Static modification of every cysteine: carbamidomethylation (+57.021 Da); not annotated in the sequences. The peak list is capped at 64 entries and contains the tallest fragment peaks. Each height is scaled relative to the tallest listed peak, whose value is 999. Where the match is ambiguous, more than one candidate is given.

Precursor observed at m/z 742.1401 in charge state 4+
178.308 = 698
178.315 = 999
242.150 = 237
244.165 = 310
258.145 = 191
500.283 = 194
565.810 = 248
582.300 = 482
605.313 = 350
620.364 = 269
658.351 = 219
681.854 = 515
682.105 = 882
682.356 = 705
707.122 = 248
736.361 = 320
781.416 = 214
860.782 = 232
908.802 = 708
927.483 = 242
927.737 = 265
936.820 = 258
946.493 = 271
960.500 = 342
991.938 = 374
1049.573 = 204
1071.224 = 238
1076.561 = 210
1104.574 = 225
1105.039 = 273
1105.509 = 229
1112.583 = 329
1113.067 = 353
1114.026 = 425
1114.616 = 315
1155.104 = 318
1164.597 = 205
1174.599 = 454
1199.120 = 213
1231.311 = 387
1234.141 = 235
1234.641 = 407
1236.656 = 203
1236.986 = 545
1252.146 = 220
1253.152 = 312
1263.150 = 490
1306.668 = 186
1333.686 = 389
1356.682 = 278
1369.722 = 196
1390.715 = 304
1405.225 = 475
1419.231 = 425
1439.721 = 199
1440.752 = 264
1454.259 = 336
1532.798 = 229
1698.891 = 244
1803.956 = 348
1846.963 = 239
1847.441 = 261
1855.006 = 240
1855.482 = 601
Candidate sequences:
* AAVPSGASTGIYEALELRDGDKQRYLGK, fairly confident, 90%
PTMs: none
Elemental formula: C129H209N37O43
Cleavages seen: 9 of 27
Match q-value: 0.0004
Order not shown by the fragments: A1-V3, P4-G6, A7-S8, G10-L15, E16-R18, D19-Q23, L26-K28
Annotated peaks: y25++++ 13C (682.105) | y25+++ (908.802) | y25++++ 13C2 (682.356) | y25++++ (681.854) | z10++ (582.300) | b24-H2O++ (1234.641) | c25++ (1333.686) | c18+ (1803.956) | y19++ (1112.583) | z20++ (1155.104) | z5+ (620.364) | b3+ (242.150) | z22++ (1234.141) | z19++ (1104.574) | c24++ (1252.146) | c8+ (658.351) | z13++ (781.416) | z10+H+ (1164.597) | z9+H+ (1049.573) | c6+ (500.283)

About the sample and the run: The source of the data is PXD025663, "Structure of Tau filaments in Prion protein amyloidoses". Sampled organism(s): Homo sapiens. Sarkosyl-insoluble Tau from frontal cortex grey matter; urea denaturation, TCEP/chloroacetamide, trypsin/Lys-C digestion, Sep-Pak cleanup; 90 min nanoLC on 25 cm EasySpray C18, Orbitrap Fusion Lumos DDA with CID or EThcD/HCD decision tree. Experimental condition: material: frontal cortex; clinical group: Alzheimer disease; extract: sarkosyl-insoluble Tau fraction. Digest: trypsin. Peptides were fragmented with EThcD and the spectra were recorded on Orbitrap Fusion Lumos.